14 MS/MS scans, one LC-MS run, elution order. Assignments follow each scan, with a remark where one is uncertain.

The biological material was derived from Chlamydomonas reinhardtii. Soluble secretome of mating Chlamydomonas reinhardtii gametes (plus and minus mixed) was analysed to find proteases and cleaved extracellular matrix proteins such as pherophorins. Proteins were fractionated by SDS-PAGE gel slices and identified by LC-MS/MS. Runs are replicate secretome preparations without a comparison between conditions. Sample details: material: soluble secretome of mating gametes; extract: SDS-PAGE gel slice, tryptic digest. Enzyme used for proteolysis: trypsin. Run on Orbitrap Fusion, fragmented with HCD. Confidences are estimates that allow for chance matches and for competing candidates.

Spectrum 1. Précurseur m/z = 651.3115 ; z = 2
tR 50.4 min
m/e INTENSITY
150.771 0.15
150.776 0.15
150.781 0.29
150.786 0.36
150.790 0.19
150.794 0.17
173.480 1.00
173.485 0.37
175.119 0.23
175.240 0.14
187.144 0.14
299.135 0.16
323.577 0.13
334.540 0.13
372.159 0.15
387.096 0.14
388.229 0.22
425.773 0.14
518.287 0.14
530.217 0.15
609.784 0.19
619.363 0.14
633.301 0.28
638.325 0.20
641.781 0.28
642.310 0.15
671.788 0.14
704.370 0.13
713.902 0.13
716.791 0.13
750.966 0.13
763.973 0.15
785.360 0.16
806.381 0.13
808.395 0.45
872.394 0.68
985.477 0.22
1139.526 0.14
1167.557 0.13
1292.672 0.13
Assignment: GSATLSM[Dioxidation]AYAAAR
How sure: tentative, 40%
Other candidates: none of these - tentative, 60%
Peak identities: 175.119 is y1 | 299.135 is b4-H2O | 388.229 is y4 | 642.310 is p-H2O 2+ | 785.360 is y7 | 872.394 is y8 | 985.477 is y9

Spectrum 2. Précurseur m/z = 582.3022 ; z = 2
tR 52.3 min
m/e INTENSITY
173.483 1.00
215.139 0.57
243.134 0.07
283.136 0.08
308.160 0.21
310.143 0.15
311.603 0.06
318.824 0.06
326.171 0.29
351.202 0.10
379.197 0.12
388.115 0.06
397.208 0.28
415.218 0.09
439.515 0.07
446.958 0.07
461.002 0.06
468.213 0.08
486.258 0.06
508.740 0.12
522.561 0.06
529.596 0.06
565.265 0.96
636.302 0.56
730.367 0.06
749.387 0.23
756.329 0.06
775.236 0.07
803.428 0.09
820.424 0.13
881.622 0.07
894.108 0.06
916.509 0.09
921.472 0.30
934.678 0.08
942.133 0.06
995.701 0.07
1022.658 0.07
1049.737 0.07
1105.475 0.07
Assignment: EITALAPSAM[Dioxidation]K
How sure: fairly confident, 90%
Peak identities: 215.139 is a2 | 243.134 is b2 | 283.136 is y5 2+ | 310.143 is y2 | 326.171 is b3-H2O | 397.208 is b4-H2O | 415.218 is b4 | 468.213 is y4 | 565.265 is y5 | 636.302 is y6 | 749.387 is y7 | 820.424 is y8 | 921.472 is y9

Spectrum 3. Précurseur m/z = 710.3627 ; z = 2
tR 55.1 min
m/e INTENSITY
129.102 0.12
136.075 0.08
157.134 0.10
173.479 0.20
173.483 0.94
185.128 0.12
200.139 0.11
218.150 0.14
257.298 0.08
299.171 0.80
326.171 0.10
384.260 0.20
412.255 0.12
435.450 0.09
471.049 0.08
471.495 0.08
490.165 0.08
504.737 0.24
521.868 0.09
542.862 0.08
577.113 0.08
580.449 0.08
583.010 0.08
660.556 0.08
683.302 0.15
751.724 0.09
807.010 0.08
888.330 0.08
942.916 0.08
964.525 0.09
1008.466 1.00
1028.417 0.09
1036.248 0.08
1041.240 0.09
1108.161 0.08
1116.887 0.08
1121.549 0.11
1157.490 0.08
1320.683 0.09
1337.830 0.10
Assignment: LANLPEVKGC[Trioxidation]EAK
How sure: doubtful, 35%
Other candidates: none of these - leaning, 65%
Peak identities: 129.102 is y1-H2O | 157.134 is a2 | 185.128 is b2 | 200.139 is y2-H2O | 218.150 is y2 | 299.171 is b3 | 326.171 is internal PEV | 384.260 is a4 | 412.255 is b4 | 504.737 is y9 2+ | 683.302 is y6 | 1008.466 is y9 | 1121.549 is y10

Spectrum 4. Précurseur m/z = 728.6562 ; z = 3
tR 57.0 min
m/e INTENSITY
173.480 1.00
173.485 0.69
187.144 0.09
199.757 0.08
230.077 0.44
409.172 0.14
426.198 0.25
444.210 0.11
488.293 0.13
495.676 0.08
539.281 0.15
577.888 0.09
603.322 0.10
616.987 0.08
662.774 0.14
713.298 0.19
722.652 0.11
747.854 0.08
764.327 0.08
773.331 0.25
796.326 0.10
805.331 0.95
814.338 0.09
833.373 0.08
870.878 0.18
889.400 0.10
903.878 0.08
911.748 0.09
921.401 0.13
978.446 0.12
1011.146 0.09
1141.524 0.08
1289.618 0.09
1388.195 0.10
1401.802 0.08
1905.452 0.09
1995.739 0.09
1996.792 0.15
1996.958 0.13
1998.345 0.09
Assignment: DNLTLW[Oxidation]TSEM[Oxidation]QDDDKNRA
How sure: fairly confident, 90%
Peak identities: 230.077 is b2 | 426.198 is b4-H2O | 444.210 is b4 | 488.293 is y4 | 539.281 is b5-H2O | 603.322 is y5 | 662.774 is y11 2+ | 713.298 is y12 2+ | 722.652 is p-H2O 3+ | 805.331 is y13-H2O 2+ | 814.338 is y13 2+ | 833.373 is y7 | 870.878 is y14 2+ | 889.400 is y15-CH4SO 2+ | 903.878 is b15-H2O 2+ | 921.401 is y15 2+

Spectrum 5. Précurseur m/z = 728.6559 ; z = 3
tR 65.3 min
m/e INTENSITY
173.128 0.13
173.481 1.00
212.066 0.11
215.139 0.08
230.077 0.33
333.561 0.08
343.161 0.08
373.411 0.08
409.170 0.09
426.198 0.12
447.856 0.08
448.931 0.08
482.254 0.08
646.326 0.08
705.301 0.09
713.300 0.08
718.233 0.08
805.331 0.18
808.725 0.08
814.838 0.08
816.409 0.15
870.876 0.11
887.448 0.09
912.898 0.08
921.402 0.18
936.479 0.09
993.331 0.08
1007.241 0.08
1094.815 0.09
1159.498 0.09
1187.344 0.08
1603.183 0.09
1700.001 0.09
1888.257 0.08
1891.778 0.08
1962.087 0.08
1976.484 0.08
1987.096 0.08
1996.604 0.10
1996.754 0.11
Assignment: DNLTLW[Dioxidation]TSEMQDDDKNRA
How sure: doubtful, 35%
Other candidates: none of these - leaning, 65%
Peak identities: 212.066 is b2-H2O | 230.077 is b2 | 343.161 is b3 | 426.198 is b4-H2O | 705.301 is y12 2+ | 805.331 is y13-H2O 2+ | 870.876 is y14 2+ | 921.402 is y15 2+

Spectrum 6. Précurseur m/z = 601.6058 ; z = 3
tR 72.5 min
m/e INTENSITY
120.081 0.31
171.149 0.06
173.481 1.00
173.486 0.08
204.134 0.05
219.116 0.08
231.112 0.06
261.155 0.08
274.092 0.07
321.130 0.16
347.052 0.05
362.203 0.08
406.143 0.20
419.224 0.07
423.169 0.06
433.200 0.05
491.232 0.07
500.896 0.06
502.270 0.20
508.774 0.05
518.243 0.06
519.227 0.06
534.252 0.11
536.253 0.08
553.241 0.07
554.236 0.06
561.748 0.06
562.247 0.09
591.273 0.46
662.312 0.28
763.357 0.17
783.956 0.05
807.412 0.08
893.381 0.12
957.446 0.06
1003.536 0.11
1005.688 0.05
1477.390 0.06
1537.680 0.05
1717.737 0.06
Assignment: QFM[Oxidation]IQGGDFTAGN[Deamidated]GTGGK
How sure: confident, 99%
Peak identities: 120.081 is Imm-F | 204.134 is y2 | 261.155 is y3 | 362.203 is y4 | 406.143 is b3-NH3 | 419.224 is y5 | 423.169 is b3 | 518.243 is b4-H2O | 519.227 is b4-NH3 | 534.252 is y6 | 536.253 is b4 | 591.273 is y7 | 662.312 is y8 | 763.357 is y9 | 893.381 is b8

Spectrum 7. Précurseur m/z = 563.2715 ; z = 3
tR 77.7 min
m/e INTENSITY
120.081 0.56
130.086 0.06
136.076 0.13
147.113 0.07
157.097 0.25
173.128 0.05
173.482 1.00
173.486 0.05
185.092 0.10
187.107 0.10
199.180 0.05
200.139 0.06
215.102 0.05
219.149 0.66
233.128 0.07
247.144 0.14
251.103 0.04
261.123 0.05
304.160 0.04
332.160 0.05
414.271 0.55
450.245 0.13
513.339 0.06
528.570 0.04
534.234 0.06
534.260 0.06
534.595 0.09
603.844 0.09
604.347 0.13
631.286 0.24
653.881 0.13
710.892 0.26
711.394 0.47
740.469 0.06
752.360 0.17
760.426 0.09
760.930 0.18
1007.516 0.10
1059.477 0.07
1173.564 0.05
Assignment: SPPYALDALEPHM[Dioxidation]SK
How sure: tentative, 40%
Other candidates: none of these - tentative, 60%
Peak identities: 130.086 is y1-NH3 | 136.076 is Imm-Y | 147.113 is y1 | 157.097 is a2 | 185.092 is b2 | 534.234 is y4 | 534.260 is y14 3+ | 534.595 is y14 3+ M+1 | 631.286 is y5 | 752.360 is y13 2+ | 1059.477 is y9

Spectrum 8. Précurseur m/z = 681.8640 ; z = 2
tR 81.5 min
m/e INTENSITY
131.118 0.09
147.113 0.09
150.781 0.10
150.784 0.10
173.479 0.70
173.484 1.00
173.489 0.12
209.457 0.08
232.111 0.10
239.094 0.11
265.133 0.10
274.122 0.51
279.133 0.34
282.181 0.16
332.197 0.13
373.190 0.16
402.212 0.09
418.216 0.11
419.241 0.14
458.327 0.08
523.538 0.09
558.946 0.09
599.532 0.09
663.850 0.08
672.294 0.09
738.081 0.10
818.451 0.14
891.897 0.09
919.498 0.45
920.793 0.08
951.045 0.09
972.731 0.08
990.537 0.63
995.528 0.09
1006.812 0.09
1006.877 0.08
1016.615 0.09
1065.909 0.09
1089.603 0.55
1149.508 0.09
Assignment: IC[Carbamidomethyl]VATGTGIAPFR
How sure: fairly confident, 90%
Peak identities: 274.122 is b2 | 282.181 is internal IAP | 373.190 is b3 | 402.212 is y3-NH3 | 419.241 is y3 | 818.451 is y8 | 919.498 is y9 | 990.537 is y10 | 1089.603 is y11

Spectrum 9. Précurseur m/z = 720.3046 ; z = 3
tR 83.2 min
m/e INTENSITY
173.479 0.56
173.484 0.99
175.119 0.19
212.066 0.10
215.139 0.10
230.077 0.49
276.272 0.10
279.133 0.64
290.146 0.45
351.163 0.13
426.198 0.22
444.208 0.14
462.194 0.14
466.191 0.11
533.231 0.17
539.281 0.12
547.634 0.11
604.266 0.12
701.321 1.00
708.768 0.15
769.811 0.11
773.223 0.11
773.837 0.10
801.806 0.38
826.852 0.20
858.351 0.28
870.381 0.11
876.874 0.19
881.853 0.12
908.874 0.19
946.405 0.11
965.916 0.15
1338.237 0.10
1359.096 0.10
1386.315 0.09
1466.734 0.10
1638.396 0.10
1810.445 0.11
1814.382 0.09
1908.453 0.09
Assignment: DNLTLWTSDM[Oxidation]QDPAAGDDR plus a sodium ion in place of a proton (+21.982 Da), site not determined
How sure: fairly confident, 85%
Other candidates: none of these - doubtful, 15%
Peak identities: 175.119 is y1 | 212.066 is b2-H2O | 215.139 is internal LT | 230.077 is b2 | 290.146 is y2 | 351.163 is y7 2+ | 426.198 is b4-H2O | 444.208 is b4 | 462.194 is y4 | 533.231 is y5 | 539.281 is b5-H2O | 604.266 is y6 | 701.321 is y7 | 708.768 is y13 2+ | 769.811 is y14-CH4SO 2+ | 801.806 is y14 2+ | 858.351 is y15 2+ | 876.874 is y16-CH4SO 2+ | 908.874 is y16 2+

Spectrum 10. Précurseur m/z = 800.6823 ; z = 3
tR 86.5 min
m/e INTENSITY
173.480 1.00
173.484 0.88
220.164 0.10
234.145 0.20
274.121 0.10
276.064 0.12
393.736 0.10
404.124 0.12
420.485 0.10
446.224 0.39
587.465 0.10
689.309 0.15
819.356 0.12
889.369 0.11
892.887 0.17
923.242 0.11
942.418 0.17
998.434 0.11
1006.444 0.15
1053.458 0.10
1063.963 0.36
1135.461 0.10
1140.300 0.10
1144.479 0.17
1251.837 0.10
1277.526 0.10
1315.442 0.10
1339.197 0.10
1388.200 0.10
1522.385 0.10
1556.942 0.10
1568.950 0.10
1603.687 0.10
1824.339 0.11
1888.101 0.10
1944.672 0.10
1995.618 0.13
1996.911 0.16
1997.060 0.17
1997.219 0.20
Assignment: IC[Carbamidomethyl]DQVSDAVLDAC[Carbamidomethyl]LEQDPDSK, carrying a sodium ion in place of a proton (+21.982 Da) at an undetermined site
How sure: tentative, 40%
Other candidates: none of these - tentative, 60%
Peak identities: 234.145 is y2 | 274.121 is b2 | 404.124 is internal C[Carbamidomethyl]DQ | 446.224 is y4 | 689.309 is y6 | 892.887 is y16 2+ | 942.418 is y17 2+ | 1006.444 is y18 2+ | 1063.963 is y19 2+ | 1135.461 is y20-NH3 2+ | 1144.479 is y10-H2O | 1277.526 is y11

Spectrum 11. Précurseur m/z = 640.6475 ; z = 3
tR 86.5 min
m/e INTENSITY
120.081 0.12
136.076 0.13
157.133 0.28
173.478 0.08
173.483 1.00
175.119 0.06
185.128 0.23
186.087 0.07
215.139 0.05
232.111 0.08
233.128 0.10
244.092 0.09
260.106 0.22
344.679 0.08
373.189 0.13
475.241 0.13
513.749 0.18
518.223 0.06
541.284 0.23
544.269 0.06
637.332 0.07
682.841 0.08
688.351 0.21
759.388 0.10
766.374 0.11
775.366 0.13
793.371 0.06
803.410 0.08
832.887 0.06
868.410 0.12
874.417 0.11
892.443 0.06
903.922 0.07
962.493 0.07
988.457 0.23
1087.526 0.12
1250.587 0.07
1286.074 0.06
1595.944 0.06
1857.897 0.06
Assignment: LAAN[Deamidated]ADLYVNDAFGTAHR
How sure: confident, 98%
Peak identities: 120.081 is Imm-F | 136.076 is Imm-Y | 157.133 is a2 | 175.119 is y1 | 185.128 is b2 | 344.679 is y6 2+ | 541.284 is y5 | 544.269 is y10 2+ | 688.351 is y6 | 759.388 is y7 | 766.374 is y14-H2O 2+ | 775.366 is y14 2+ | 832.887 is y15 2+ | 868.410 is y16 2+ | 874.417 is y8 | 903.922 is y17 2+ | 988.457 is y9 | 1087.526 is y10 | 1250.587 is y11

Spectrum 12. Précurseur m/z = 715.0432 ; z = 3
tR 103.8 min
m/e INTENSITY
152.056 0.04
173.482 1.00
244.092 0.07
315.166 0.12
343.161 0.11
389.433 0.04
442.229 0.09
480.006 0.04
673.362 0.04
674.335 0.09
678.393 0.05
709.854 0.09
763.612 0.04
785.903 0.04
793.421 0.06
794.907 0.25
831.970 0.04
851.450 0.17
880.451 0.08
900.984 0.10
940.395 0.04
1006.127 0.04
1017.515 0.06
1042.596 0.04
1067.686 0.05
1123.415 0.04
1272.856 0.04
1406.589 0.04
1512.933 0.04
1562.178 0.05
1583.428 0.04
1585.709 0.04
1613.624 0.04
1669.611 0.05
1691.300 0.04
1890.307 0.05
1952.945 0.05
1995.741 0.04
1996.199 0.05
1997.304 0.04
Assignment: AGDVVLGLASSGVHSN[Deamidated]GFSLVR
How sure: fairly confident, 90%
Peak identities: 244.092 is b3 | 315.166 is a4 | 343.161 is b4 | 442.229 is b5 | 674.335 is y13 2+ | 678.393 is y6 | 709.854 is y14 2+ | 785.903 is y16-H2O 2+ | 793.421 is y7 | 794.907 is y16 2+ | 851.450 is y17 2+ | 880.451 is y8 | 900.984 is y18 2+ | 1017.515 is y9

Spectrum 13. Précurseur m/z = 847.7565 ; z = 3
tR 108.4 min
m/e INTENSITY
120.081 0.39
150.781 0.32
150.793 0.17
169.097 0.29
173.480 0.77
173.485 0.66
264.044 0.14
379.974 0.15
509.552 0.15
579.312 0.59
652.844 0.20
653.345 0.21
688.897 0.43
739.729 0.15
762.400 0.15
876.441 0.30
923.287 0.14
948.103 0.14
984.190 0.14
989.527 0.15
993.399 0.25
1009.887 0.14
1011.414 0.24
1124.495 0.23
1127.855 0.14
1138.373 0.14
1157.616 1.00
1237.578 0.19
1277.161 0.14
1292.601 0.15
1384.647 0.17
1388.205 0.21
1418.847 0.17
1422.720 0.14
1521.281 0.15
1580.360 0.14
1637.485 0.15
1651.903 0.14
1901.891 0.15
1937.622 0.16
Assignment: LYEM[Oxidation]QAN[Deamidated]GSLLFPAINVNDSVTK
How sure: fairly confident, 85%
Other candidates: none of these - doubtful, 15%
Peak identities: 120.081 is Imm-F | 579.312 is y11 2+ | 652.844 is y12 2+ | 653.345 is y12 2+ M+1 | 762.400 is y7 | 876.441 is y8 | 989.527 is y9 | 993.399 is b9-H2O | 1011.414 is b9 | 1124.495 is b10 | 1157.616 is y11 | 1237.578 is b11 | 1384.647 is b12

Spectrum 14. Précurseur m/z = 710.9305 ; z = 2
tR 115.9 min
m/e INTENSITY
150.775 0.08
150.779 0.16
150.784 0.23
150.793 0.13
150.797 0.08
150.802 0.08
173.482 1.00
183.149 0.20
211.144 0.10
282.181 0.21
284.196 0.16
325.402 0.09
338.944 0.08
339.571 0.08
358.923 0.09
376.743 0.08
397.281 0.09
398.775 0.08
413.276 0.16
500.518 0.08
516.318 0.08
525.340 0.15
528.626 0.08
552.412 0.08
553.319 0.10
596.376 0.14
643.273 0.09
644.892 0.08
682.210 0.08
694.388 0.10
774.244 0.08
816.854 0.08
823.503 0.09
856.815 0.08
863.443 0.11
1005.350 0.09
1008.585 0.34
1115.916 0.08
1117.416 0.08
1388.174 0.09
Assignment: VALLGAAGGIGQPLAL
How sure: fairly confident, 90%
Peak identities: 282.181 is internal PLA | 284.196 is b3 | 397.281 is b4 | 413.276 is y4 | 525.340 is b6 | 596.376 is b7 | 823.503 is b10 | 1008.585 is b12